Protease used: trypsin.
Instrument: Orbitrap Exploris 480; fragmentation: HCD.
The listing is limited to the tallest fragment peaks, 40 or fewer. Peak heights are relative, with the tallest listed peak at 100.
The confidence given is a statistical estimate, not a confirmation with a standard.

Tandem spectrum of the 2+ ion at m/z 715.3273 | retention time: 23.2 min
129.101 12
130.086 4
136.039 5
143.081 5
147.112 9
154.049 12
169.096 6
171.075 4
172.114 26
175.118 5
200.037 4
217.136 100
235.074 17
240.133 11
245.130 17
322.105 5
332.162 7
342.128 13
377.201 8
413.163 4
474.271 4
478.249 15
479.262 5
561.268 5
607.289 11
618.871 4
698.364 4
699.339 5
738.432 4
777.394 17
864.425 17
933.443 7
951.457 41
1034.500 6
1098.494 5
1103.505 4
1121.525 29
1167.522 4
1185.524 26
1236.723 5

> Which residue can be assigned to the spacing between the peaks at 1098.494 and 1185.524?
That is a gap of 87.030, so it matches serine (S) (residue mass 87.032).

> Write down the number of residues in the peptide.
Number of residues: 13.

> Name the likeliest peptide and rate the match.
MISM[+15.9949]SSGLETTEK (0.99)

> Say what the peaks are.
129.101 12 y1-H2O
130.086 4 y1-NH3
136.039 5 ?
143.081 5 ?
147.112 9 y1
154.049 12 ?
169.096 6 ?
171.075 4 ?
172.114 26 ?
175.118 5 ?
200.037 4 ?
217.136 100 a2
235.074 17 int SM[+15.9949]
240.133 11 ?
245.130 17 b2
322.105 5 int SM[+15.9949]S
332.162 7 b3
342.128 13 ?
377.201 8 y3
413.163 4 ?
474.271 4 ?
478.249 15 y4
479.262 5 ?
561.268 5 ?
607.289 11 y5
618.871 4 ?
698.364 4 ?
699.339 5 ?
738.432 4 ?
777.394 17 y7
864.425 17 y8
933.443 7 y9-H2O
951.457 41 y9
1034.500 6 y10-CH4SO
1098.494 5 y10
1103.505 4 ?
1121.525 29 y11-CH4SO
1167.522 4 y11-H2O
1185.524 26 y11
1236.723 5 ?

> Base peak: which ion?
It is a2 at m/z 217.136: the first 2 residues (MI), charge 1+, minus CO.